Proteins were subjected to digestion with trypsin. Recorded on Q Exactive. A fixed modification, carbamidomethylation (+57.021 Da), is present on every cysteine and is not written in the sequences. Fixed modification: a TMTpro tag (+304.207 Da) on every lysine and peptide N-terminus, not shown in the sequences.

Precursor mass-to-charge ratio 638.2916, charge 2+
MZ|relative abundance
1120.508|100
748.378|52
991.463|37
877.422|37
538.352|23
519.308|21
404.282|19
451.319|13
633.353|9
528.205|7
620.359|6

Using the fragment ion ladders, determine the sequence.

In neutral form, the 2+ precursor at m/z 638.2916 has a mass of 1274.569 Da.

Start at 1.007 (a proton) and follow the b series from the N-terminus:
b1 404.282: +403.275 = V with the terminal +304.21
b2 519.308: +115.026 = D
b3 633.353: +114.045 = N
b4 748.378: +115.025 = D
b5 877.422: +129.044 = E
b6 991.463: +114.041 = N
b7 1120.508: +129.045 = E
From the last b ion up to MH+ less water: 137.06 = H

So the match is VDNDENEH, and its mass works out to 1274.570 Da.

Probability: 99%
Peak annotations: b1 (404.28) | b2 (519.31) | y4 (528.21) | b3 (633.35) | b4 (748.38) | b5 (877.42) | b6 (991.46) | b7 (1120.51)